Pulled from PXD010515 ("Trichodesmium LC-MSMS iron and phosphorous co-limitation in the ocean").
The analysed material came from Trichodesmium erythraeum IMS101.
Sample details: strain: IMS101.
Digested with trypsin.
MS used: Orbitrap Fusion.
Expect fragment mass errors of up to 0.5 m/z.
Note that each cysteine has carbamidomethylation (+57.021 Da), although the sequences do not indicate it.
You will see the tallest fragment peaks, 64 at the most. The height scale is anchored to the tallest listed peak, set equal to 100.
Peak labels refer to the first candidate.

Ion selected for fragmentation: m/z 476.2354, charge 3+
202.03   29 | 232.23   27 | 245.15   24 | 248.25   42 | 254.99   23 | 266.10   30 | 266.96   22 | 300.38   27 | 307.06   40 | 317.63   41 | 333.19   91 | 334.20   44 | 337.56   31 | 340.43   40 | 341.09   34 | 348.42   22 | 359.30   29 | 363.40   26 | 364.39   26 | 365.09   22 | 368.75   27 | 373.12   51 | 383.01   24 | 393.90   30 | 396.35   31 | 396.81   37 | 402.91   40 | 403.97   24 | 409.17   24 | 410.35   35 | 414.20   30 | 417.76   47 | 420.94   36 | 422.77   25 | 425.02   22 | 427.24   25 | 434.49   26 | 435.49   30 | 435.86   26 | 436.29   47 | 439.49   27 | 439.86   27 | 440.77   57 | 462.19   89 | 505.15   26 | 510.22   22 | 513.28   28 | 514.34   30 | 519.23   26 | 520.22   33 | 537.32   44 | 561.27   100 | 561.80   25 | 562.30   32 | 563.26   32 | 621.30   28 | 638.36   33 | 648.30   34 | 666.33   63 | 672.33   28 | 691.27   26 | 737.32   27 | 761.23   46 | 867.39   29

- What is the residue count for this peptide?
  Number of residues: 13.

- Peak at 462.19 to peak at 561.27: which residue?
  Subtraction gives 99.08, which matches the residue mass of valine (V) (99.07).

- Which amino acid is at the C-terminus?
  Arginine (R)

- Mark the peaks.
  333.19: y3, 462.19: y4, 561.27: y5, 266.10: b2, 436.29: b4, 537.32: b5, 666.33: b6, 737.32: b7, 245.15: y2-NH3, 672.33: y6-H2O, 519.23: b5-H2O

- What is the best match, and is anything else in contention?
  HQGLTEAEVEASR [99%]

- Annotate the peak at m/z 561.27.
  m/z 561.27 represents y5, namely the last 5 residues (VEASR), charge 1+.

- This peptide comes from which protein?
  Calcium-translocating P-type ATPase, PMCA-type (Tery_4809, Q10VG7), residues 14 to 26.

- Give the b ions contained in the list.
  b2, b4, b5, b6 and b7.

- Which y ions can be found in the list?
  y3, y4 and y5.